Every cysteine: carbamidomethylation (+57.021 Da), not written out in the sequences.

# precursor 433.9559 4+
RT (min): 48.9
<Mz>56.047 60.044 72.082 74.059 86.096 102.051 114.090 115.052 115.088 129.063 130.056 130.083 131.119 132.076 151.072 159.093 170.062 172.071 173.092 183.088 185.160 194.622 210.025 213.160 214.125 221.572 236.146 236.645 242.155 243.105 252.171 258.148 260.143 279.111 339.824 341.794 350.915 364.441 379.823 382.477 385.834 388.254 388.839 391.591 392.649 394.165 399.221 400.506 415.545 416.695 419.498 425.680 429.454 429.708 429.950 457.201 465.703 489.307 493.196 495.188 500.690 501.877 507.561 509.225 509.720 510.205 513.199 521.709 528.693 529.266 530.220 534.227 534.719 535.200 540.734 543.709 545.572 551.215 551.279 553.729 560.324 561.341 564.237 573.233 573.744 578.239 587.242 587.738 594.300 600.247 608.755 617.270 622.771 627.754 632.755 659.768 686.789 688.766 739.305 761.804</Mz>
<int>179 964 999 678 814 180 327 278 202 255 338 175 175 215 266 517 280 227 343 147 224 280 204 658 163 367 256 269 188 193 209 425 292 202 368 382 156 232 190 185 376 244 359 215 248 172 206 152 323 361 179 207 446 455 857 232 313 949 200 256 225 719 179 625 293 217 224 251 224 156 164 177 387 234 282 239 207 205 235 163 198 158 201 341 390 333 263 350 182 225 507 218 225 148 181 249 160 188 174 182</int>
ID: not identified

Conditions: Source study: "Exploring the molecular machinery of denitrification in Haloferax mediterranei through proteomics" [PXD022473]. The biological source of the sample is Haloferax mediterranei ATCC 33500. Experimental condition: strain: R-4 (ATCC 33500); material: membrane fraction (detergent micelles); genotype: wild type; treatment: anaerobic with 50 mM nitrate (denitrifying); time: 6 days anaerobic incubation; medium: 20% salt water with 0.5% yeast extract; extract: Triton X-100 solubilised membrane proteins; method: reversed-phase peptide LC, positive ESI QTOF, Auto MS/MS. Digestion of the proteins employed trypsin. How were the ions fragmented? By CID.